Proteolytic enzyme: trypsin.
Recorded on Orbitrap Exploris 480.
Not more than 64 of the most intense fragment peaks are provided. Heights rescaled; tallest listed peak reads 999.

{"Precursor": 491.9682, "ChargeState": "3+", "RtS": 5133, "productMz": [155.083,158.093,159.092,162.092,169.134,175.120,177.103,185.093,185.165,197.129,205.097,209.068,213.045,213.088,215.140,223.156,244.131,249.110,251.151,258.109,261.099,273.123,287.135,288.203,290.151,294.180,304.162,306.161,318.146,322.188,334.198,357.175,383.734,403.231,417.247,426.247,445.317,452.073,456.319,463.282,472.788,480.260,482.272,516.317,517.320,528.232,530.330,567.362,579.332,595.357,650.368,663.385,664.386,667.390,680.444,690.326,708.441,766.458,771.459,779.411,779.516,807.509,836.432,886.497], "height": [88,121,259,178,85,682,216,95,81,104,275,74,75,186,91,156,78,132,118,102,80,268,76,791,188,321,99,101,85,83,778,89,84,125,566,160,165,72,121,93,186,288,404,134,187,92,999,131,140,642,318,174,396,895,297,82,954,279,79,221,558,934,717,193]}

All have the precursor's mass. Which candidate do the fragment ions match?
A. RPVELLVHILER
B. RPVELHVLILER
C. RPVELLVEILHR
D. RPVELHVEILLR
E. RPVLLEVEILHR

Best fit: A
b and y ions matched: 13 for A, 7 for B, 9 for C, 4 for D and 7 for E.

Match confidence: 99%
Labelled peaks:
158.093  y1-NH3
169.134  int. PV-CO
175.120  y1
197.129  int. PV
223.156  int. HI-CO
251.151  int. HI
287.135  y2-NH3
304.162  y2
334.198  y5++
383.734  y6++
417.247  y3
472.788  b8++
482.272  b4
530.330  y4
567.362  a5
595.357  b5
650.368  y5-NH3
667.390  y5
680.444  a6
708.441  b6
766.458  y6
779.516  a7
807.509  b7